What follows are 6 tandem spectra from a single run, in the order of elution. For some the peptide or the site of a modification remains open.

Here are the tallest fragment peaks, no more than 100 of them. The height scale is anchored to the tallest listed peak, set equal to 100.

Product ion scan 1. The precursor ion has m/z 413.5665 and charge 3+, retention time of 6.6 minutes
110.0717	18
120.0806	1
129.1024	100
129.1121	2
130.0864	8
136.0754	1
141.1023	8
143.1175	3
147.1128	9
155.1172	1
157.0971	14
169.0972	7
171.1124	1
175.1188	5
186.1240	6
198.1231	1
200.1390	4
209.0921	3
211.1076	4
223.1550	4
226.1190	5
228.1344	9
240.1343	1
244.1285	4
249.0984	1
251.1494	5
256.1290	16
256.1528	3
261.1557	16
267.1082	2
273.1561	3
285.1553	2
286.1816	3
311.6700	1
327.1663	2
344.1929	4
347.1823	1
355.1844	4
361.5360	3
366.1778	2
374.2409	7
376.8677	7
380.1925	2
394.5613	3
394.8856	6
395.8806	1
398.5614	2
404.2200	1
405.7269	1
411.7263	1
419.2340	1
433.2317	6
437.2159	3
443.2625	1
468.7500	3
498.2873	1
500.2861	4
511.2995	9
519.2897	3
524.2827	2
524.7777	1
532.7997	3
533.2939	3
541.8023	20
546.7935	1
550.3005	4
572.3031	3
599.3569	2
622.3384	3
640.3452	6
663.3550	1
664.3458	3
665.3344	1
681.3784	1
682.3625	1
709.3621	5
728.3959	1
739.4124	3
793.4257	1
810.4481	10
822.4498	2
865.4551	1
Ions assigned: y1 +K = 147.1128, y2 +N = 261.1557, y3 +I = 374.2409, y4 +H = 511.2995, y4 2+ = 256.1528, y5 +E = 640.3452, y6 +V = 739.4124, y7 +A = 810.4481, y7 2+ = 405.7269, y8 2+ +K[Carbamidomethyl] = 498.2873, y9 2+ +S = 541.8023, y9 3+ = 361.5360, y10 3+ +V = 394.5613, b2 +GV = 157.0971, b3 +S = 244.1285, b5 +K[Carbamidomethyl]A = 500.2861, b6 +V = 599.3569, b7 +E = 728.3959, b8 +H = 865.4551, b8 2+ = 433.2317, b10 2+ +IN = 546.7935, y1-NH3 = 130.0864, y5-H2O = 622.3384, y5-H2O 2+ = 311.6700, y7-NH3 = 793.4257, y9-H2O 2+ = 532.7997, y9-NH3 2+ = 533.2939, b3-H2O = 226.1190, a2 = 129.1024, int. AV-CO = 143.1175, int. AV = 171.1124, int. IN-CO = 200.1390, int. HI-CO = 223.1550, int. IN = 228.1344, int. EH-H2O = 249.0984, int. HI = 251.1494, int. EH = 267.1082, int. SK[Carbamidomethyl] = 273.1561, int. SK[Carbamidomethyl]A = 344.1929, int. VEH = 366.1778, int. EHI = 380.1925, int. AVEH = 437.2159, int. VSK[Carbamidomethyl]A = 443.2625, imm. H = 110.0717
Sequence: GVSK[Carbamidomethyl]AVEHINK
Assignment confidence: 90%

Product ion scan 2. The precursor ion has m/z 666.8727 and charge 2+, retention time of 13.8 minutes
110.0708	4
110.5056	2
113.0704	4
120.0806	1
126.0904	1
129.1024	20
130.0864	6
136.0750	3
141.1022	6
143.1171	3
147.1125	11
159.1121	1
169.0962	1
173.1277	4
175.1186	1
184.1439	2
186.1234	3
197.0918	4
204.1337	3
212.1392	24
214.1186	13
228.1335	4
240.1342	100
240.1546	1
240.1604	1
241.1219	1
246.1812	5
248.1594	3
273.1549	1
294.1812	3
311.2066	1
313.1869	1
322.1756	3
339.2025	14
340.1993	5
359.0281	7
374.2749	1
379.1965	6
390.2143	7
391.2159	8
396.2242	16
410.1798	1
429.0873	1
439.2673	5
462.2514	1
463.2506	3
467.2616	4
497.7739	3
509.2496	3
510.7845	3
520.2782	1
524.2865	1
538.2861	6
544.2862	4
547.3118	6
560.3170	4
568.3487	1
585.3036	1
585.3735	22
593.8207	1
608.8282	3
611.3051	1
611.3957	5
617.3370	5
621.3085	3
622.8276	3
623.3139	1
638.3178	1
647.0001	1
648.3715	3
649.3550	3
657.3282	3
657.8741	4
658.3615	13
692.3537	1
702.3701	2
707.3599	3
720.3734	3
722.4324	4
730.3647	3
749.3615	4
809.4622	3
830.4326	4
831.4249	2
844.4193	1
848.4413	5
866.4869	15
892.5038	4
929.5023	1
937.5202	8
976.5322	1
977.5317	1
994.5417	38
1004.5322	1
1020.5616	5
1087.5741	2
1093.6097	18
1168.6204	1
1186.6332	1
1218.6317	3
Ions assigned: y1 +K = 147.1125, y2 +V = 246.1812, y3 +K = 374.2749, y5 +PN = 585.3735, y6 +H = 722.4324, y7 +S = 809.4622, y8 +G = 866.4869, y9 +A = 937.5202, y10 +G = 994.5417, y10 2+ = 497.7739, y11 +V = 1093.6097, y11 2+ = 547.3118, b1 +[Delta:H(2)C(2)]-V = 126.0904, b2 +N = 240.1342, b3 +V = 339.2025, b4 +G = 396.2242, b5 +A = 467.2616, b6 +G = 524.2865, b11 = 1087.5741, b11 2+ = 544.2862, b12 +V = 1186.6332, b12 2+ = 593.8207, y1-H2O = 129.1024, y1-NH3 = 130.0864, y5-NH3 = 568.3487, y10-H2O = 976.5322, b3-NH3 = 322.1756, b4-NH3 = 379.1965, b8-H2O = 730.3647, b12-H2O = 1168.6204, b12-NH3 2+ = 585.3036, a2 = 212.1392, a3 = 311.2066, a5 = 439.2673, prec-H2O 2+ = 657.8741, prec-NH3 2+ = 658.3615, int. NV-CO = 186.1234, int. NV = 214.1186, int. VGA = 228.1335, int. PNK = 340.1993, imm. H = 110.0708, y10-H2O M+1 = 977.5317
Sequence: [Delta:H(2)C(2)]-VNVGAGSHPNKVK
Assignment confidence: 55%
Also possible: anything else, probability 45%

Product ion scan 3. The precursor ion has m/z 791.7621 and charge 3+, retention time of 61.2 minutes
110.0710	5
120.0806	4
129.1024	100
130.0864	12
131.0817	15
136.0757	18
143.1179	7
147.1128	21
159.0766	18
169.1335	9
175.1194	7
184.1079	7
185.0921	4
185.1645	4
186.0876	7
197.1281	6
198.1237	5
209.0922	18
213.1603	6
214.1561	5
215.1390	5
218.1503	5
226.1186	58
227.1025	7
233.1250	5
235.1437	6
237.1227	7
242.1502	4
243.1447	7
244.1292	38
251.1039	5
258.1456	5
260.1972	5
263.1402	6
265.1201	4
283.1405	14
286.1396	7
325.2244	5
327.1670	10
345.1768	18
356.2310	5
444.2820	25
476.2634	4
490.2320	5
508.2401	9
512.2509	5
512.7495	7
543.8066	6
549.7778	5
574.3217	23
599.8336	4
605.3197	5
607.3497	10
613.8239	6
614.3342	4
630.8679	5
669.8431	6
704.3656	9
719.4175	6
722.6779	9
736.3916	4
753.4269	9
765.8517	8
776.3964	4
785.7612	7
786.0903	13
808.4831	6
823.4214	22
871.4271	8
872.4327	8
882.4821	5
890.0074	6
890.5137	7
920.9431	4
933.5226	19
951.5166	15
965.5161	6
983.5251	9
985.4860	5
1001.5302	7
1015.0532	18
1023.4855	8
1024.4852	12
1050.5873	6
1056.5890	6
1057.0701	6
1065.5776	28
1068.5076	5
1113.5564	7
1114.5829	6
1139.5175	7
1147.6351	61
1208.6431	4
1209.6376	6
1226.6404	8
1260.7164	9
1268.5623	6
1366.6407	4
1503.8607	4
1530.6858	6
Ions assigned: y1 +K = 147.1128, y11 = 1147.6351, y11 2+ = 574.3217, y12 +I = 1260.7164, y12 2+ = 630.8679, y16 2+ = 882.4821, b9 = 985.4860, b10 +Q = 1113.5564, b11 +I = 1226.6404, y1-H2O = 129.1024, y1-NH3 = 130.0864, y2-H2O = 244.1292, y3-H2O = 345.1768, b11-H2O = 1208.6431, a2 = 143.1179, prec-H2O 3+ = 785.7612, prec-NH3 3+ = 786.0903, imm. Y = 136.0757, b11-H2O M+1 = 1209.6376
Sequence: IGPDNLP[Oxidation]YVQILKTAGVNTTDK
Assignment confidence: 35%
Also possible: anything else, probability 65%

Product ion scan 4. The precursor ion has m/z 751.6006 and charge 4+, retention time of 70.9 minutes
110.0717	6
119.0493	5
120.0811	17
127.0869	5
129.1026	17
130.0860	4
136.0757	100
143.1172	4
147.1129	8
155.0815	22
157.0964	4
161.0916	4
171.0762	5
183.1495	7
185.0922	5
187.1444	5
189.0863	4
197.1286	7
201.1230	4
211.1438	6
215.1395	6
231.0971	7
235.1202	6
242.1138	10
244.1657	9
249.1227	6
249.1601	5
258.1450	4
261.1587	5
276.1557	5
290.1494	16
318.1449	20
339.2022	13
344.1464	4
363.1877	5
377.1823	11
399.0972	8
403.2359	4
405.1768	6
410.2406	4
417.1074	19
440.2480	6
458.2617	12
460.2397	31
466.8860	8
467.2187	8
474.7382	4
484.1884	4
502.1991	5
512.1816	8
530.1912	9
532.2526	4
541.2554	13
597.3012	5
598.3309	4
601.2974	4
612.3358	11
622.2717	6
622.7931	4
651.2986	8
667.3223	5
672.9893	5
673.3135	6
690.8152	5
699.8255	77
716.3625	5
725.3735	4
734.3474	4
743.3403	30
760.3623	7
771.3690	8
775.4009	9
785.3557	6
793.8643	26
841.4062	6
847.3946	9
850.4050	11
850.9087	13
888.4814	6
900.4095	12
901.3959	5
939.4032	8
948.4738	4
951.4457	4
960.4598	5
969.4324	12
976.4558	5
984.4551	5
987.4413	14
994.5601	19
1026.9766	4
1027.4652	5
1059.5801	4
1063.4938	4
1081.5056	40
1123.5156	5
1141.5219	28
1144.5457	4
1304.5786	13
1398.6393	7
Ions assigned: y1 +K = 147.1129, y2 +E = 276.1557, y3 +S = 363.1877, y4 +P = 460.2397, y5 +H = 597.3012, y6 +Y = 760.3623, y7 +S = 847.3946, y8 +H = 984.4551, y9 +P = 1081.5056, y9 2+ = 541.2554, y10 2+ +Y = 622.7931, y11 2+ +G = 651.2986, y12 +P = 1398.6393, y12 2+ = 699.8255, y12 3+ = 466.8860, y13 2+ +S = 743.3403, y14 2+ +T = 793.8643, y15 2+ +L = 850.4050, y18 3+ +PGY = 672.9893, b4 = 417.1074, b5 +I = 530.1912, b7 +KI = 771.3690, b8 +E = 900.4095, b9 +S = 987.4413, b11 +PG = 1141.5219, b12 +Y = 1304.5786, y1-H2O = 129.1026, y1-NH3 = 130.0860, y2-H2O = 258.1450, y5-H2O 2+ = 290.1494, y9-H2O = 1063.4938, y9-H2O 2+ = 532.2526, y12-H2O 2+ = 690.8152, y14-NH3 2+ = 785.3557, y15-H2O 2+ = 841.4062, y17-H2O 2+ = 951.4457, b4-H2O = 399.0972, b5-H2O = 512.1816, b7-H2O 2+ = 377.1823, b9-H2O = 969.4324, b11-H2O = 1123.5156, a5 = 502.1991, int. PG-CO = 127.0869, int. PG = 155.0815, int. SP-CO = 157.0964, int. TS-CO = 161.0916, int. TS-H2O = 171.0762, int. SP = 185.0922, int. TI-CO = 187.1444, int. TS = 189.0863, int. TI-H2O = 197.1286, int. TI = 215.1395, int. PH = 235.1202, int. SPG = 242.1138, int. PGY = 318.1449, int. SPGY = 405.1768, int. DTIK = 458.2617, int. PHSYH = 622.2717, imm. H = 110.0717, imm. Y = 136.0757, y12 3+ M+1 = 467.2187, y15 2+ M+1 = 850.9087
Sequence: C[Pyro-carbamidomethyl]GDTIKIESPGYLTSPGYPHSYHPSEK
Assignment confidence: 70%
Also possible: anything else, probability 30%

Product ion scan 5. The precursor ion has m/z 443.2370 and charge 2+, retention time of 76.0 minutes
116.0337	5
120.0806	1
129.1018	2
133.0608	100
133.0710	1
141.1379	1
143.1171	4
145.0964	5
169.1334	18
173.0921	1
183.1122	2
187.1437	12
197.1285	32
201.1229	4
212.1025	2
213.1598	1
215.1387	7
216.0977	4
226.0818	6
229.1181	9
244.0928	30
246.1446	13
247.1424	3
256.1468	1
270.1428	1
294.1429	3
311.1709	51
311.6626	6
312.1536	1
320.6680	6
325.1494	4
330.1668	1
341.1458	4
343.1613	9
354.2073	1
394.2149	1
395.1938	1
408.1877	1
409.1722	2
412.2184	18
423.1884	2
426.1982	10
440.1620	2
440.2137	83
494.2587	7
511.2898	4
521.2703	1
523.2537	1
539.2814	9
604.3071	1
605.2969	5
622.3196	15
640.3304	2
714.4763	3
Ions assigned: y1 +N = 133.0608, y2 +L = 246.1446, b2 +[Delta:H(2)C(2)]-VA = 197.1285, b3 +N = 311.1709, b4 +E = 440.2137, b5 +V = 539.2814, b6 +T = 640.3304, y1-NH3 = 116.0337, y2-NH3 = 229.1181, y3-NH3 = 330.1668, b3-NH3 = 294.1429, b4-NH3 = 423.1884, b5-H2O = 521.2703, b6-H2O = 622.3196, a2 = 169.1334, a4 = 412.2184, a5 = 511.2898, int. VT-H2O = 183.1122, int. TL-CO = 187.1437, int. VT = 201.1229, int. TL = 215.1387, int. NE-CO = 216.0977, int. NE-H2O = 226.0818, int. NE = 244.0928, int. NEV-H2O = 325.1494, int. NEV = 343.1613
Sequence: [Delta:H(2)C(2)]-VANEVTLN
Assignment confidence: 85%
Also possible: anything else, probability 15%

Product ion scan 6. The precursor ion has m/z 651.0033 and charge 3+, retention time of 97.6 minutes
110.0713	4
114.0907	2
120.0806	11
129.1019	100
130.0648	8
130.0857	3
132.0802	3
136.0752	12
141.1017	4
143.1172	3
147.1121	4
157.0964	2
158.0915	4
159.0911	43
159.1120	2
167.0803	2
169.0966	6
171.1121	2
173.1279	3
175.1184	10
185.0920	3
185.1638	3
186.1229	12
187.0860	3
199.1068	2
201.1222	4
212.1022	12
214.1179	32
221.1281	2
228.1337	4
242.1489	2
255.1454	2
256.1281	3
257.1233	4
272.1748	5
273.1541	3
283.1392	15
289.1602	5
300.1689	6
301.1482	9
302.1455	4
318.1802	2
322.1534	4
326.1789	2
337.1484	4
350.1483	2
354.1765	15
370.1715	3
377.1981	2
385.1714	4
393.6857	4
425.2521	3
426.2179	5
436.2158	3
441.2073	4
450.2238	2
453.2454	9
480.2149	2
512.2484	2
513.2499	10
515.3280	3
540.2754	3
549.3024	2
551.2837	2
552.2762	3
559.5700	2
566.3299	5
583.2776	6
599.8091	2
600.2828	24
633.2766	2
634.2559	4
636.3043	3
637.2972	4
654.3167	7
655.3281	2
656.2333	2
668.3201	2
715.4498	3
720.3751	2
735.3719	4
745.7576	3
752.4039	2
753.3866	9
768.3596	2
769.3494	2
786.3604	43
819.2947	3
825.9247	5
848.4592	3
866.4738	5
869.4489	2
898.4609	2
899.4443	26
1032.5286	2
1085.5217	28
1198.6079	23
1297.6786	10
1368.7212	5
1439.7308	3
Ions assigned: y1 +R = 175.1184, y2 +N = 289.1602, y3 +H = 426.2179, y4 +S = 513.2499, y5 +S = 600.2828, y6 +W = 786.3604, y6 2+ = 393.6857, y7 +L = 899.4443, y7 2+ = 450.2238, y8 +W = 1085.5217, y9 +L = 1198.6079, y9 2+ = 599.8091, y10 +V = 1297.6786, y11 +A = 1368.7212, y12 +A = 1439.7308, y12 2+ = 720.3751, y14 2+ +PN = 825.9247, y15 2+ +S = 869.4489, b1 +[Carbamidomethyl]-V = 157.0964, b2 +G = 214.1179, b3 +S = 301.1482, b5 +PN = 512.2484, b6 +A = 583.2776, b7 +A = 654.3167, b8 +V = 753.3866, b9 +L = 866.4738, y1-NH3 = 158.0915, y6-H2O = 768.3596, y6-NH3 2+ = 385.1714, b3-H2O = 283.1392, b7-H2O = 636.3043, b7-NH3 = 637.2972, b8-H2O = 735.3719, b9-H2O = 848.4592, a1 = 129.1019, a2 = 186.1229, a3 = 273.1541, int. AV-CO = 143.1172, int. SP-H2O = 167.0803, int. AV = 171.1121, int. SP = 185.0920, int. PN = 212.1022, int. AAV = 242.1489, int. NAA = 257.1233, int. LW-CO = 272.1748, int. LW = 300.1689, int. PNAA = 354.1765, int. SPNA = 370.1715, int. PNAAV = 453.2454, int. PNAAVL = 566.3299, imm. H = 110.0713, imm. W = 159.0911
Sequence: [Carbamidomethyl]-VGSPNAAVLWLWSSHNR
Assignment confidence: 80%
Also possible: anything else, probability 20%

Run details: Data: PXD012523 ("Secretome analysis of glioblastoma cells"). The biological material was derived from Homo sapiens. Conditioned medium filtered and concentrated (10 kDa), ethanol-precipitated, trypsin in-solution digest, SPE desalting; 1 µg peptide on nano-RSLC C18 50 cm, 180 min gradient, Q Exactive Plus, DDA top15 HCD. Recorded for this sample: strain: LN308 glioblastoma cell line; material: conditioned medium (secretome); medium: serum-free DMEM; extract: ethanol-precipitated proteins, tryptic digest. The enzyme used for digestion was trypsin. Ions fragmented via HCD.